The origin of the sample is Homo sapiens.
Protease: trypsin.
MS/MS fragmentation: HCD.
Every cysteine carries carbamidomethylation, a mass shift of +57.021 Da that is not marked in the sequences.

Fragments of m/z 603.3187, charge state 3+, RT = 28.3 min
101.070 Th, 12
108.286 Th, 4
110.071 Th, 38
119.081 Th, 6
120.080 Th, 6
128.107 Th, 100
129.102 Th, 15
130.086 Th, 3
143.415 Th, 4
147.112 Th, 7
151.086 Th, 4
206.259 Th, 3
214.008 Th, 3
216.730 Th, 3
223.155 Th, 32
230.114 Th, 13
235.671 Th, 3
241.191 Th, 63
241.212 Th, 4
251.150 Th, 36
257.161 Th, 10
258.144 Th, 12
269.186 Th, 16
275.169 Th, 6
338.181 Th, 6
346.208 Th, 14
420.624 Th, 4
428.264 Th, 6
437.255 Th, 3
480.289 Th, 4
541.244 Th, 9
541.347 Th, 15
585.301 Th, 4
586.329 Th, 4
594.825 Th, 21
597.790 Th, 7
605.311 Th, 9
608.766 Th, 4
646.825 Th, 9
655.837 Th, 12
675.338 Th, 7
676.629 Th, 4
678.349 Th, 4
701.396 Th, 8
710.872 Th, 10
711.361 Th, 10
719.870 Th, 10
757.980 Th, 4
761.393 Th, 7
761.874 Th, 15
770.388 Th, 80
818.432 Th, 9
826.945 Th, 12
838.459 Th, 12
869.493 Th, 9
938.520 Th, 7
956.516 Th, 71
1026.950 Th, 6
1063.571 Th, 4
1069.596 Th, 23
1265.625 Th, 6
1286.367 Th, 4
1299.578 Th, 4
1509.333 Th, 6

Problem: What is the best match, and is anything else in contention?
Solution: (+42.01)-LITQTFSHHNQLAQK
Match confidence: almost certain

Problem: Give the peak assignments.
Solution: a1 (128.11) | y13++ (770.39) | a2 (241.19) | immonium H (110.07) | b2 (269.19) | y1-H2O (129.10) | y13-NH3++ (761.87) | y3 (346.21) | internal TQ (230.11) | immonium Q (101.07) | y2-NH3 (258.14) | y14++ (826.95) | y11++ (655.84) | y7 (838.46) | y12++ (719.87) | y12-NH3++ (711.36) | y2-H2O (257.16) | y14-NH3++ (818.43) | y10++ (605.31) | y11-H2O++ (646.83) | y6 (701.40) | y1 (147.11) | y13-H2O++ (761.39) | b11++ (675.34) | immonium F (120.08) | y2 (275.17) | b4-H2O (480.29) | y1-NH3 (130.09)

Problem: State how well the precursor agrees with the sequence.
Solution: The m/z calculates to 603.3198, so the error is -1.9 ppm.